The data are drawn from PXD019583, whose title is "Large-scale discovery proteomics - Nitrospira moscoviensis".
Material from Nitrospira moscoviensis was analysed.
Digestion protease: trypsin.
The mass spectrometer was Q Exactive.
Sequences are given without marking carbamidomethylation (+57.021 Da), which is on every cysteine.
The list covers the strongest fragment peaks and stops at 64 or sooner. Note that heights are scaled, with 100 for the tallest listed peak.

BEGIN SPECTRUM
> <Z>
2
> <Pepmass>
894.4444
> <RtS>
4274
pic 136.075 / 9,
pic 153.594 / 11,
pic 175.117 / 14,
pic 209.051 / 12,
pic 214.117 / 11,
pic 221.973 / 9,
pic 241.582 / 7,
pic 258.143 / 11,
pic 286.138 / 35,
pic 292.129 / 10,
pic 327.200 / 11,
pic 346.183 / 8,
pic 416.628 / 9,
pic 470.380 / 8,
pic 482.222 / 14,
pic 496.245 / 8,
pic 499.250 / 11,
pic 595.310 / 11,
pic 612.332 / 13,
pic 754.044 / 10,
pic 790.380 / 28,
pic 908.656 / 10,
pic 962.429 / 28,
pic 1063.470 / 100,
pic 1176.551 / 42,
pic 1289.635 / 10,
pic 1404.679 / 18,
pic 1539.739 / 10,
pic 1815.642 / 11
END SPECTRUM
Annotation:
* 175.117 = y1
* 214.117 = internal VN
* 258.143 = a3
* 286.138 = b3
* 327.200 = internal IVN
* 346.183 = y3
* 482.222 = b5-NH3
* 499.250 = b5
* 595.310 = b6-NH3
* 612.332 = b6
* 790.380 = y7
* 962.429 = y9
* 1063.470 = y10
* 1176.551 = y11
* 1289.635 = y12
Ranked matches:
1) DGIVNLITGDNQTTGNR 99%
Modified residues: none
Backbone bonds with an ion: 8 of 16
Protein: OmpA-like domain-containing protein (NITMOv2_0169, A0A0K2G6X2)
Location: 52-68
Taxon: Nitrospira moscoviensis
Residues whose order the peaks leave open: D1-I3, V4-N5, G9-D10, N11-T14, G15-N16